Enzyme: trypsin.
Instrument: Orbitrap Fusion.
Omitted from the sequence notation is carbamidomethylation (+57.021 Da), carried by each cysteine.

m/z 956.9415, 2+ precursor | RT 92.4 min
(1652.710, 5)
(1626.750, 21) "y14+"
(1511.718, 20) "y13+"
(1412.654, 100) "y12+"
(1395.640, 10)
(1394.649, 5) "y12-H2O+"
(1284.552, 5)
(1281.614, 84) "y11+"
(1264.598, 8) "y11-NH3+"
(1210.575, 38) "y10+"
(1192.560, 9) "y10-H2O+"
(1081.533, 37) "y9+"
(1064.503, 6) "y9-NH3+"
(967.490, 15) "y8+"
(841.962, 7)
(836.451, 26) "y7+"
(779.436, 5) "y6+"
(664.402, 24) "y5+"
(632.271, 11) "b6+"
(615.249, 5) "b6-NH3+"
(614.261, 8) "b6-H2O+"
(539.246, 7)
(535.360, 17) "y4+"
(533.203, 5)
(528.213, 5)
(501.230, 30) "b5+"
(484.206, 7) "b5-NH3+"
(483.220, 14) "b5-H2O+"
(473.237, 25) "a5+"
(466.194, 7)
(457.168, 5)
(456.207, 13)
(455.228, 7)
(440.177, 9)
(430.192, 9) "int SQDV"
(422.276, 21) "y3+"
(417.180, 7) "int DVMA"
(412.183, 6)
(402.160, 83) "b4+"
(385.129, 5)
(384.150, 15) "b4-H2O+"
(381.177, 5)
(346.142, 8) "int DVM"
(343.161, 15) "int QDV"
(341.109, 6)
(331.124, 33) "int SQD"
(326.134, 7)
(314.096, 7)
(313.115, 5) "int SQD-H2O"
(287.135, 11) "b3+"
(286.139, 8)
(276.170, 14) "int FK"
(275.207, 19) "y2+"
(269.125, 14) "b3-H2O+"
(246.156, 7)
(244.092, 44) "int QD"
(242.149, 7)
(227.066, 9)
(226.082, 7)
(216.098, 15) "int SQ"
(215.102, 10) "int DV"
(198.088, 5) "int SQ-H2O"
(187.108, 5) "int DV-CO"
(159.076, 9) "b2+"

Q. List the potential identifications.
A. {"ASQDVMAENMGDELFKK": "firm, 99%"}

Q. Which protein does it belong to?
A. Bacterial extracellular solute-binding protein, family 7 (SPO2573, Q5LQB9, Ruegeria pomeroyi), residues 313 to 329.

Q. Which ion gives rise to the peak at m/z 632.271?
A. The peak at m/z 632.271 is the ion b6+, which here means the first 6 residues (ASQDVM), charge 1+.